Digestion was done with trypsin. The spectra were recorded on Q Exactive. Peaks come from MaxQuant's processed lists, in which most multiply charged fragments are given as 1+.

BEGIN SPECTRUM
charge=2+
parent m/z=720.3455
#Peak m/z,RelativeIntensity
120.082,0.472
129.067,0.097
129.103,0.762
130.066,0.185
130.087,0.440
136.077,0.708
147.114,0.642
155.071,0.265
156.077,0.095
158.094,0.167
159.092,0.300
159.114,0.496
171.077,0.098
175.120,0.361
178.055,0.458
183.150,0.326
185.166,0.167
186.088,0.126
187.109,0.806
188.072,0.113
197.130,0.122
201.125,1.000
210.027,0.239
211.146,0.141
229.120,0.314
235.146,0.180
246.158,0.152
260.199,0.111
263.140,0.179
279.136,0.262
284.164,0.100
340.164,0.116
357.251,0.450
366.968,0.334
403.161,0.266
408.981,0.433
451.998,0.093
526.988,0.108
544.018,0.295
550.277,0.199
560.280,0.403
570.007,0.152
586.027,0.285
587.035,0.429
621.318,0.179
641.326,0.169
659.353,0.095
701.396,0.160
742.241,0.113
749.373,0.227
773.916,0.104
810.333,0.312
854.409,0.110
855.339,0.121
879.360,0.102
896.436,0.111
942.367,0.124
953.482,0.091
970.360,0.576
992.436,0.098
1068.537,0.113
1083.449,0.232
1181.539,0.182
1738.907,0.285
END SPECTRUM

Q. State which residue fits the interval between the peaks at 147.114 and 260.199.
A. The separation is 113.085, consistent with leucine or isoleucine (L/I) at residue mass 113.084.

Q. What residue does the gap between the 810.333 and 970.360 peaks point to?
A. Gap of 160.027 observed, consistent with residue mass 160.031 for cysteine (C) with carbamidomethylation.

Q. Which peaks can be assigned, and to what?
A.
- y1 +K, 147.114
- y2 +I, 260.199
- y3 +P, 357.251
- y6 +AC(cam)I, 701.396
- y8 +DH, 953.482
- b2 +DL, 229.120
- b7, 810.333
- b8 +C(cam), 970.360
- b9 +I, 1083.449
- y1-H2O, 129.103
- y1-NH3, 130.087
- a2, 201.125
- a8, 942.367

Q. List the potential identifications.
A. DLEEDHAC(cam)IPIK (almost certain)

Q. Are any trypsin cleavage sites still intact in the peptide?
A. No missed cleavages.

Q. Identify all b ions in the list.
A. b2, b7, b8 and b9.